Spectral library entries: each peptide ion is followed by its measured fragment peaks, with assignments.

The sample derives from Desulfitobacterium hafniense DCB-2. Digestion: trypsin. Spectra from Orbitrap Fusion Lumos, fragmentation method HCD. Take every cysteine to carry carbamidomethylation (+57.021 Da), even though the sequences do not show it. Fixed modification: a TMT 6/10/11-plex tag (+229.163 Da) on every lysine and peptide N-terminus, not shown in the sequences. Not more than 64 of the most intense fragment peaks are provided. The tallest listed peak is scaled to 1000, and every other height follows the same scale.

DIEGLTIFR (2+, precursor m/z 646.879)
110.072 | 84 / 112.088 | 76 imm. R-NH3 / 115.088 | 79 / 116.072 | 99
120.082 | 610 imm. F / 136.077 | 179 / 158.094 | 310 y1-NH3 / 173.151 | 93
175.120 | 966 y1 / 178.248 | 98 / 178.254 | 485 / 187.073 | 83 int EG
187.145 | 84 int LT-CO / 188.161 | 116 / 190.099 | 240 / 201.125 | 79
215.141 | 111 int LT / 230.172 | 799 intact tag / 233.167 | 77 / 246.129 | 303
254.152 | 113 int GLT-H2O / 272.163 | 123 int GLT / 273.214 | 225 / 300.158 | 147 int IEG
305.163 | 528 y2-NH3 / 322.190 | 191 y2 / 345.200 | 858 b1 / 376.279 | 331
383.196 | 128 / 418.248 | 88 y3-NH3 / 429.745 | 136 / 430.290 | 276 a2
433.300 | 82 / 458.285 | 339 b2 / 548.278 | 122 / 559.333 | 129 a3
587.328 | 404 b3 / 624.865 | 123 / 637.874 | 92 precursor-H2O^2 / 644.350 | 1000 b4
691.403 | 127 / 706.430 | 568 y6 / 729.440 | 375 a5 / 757.435 | 902 b5
802.449 | 87 / 814.457 | 170 / 830.488 | 116 a6 / 835.472 | 307 y7
840.472 | 610 b6-H2O / 858.483 | 762 b6 / 873.485 | 161 / 903.492 | 85
904.528 | 93 / 948.557 | 991 y8 / 953.556 | 173 b7-H2O / 956.520 | 150
971.568 | 156 b7 / 1063.583 | 218 / 1117.595 | 143 / 1120.605 | 124
1134.621 | 575 / 1135.620 | 752 / 1137.630 | 448 / 1138.630 | 607
Match confidence: 99%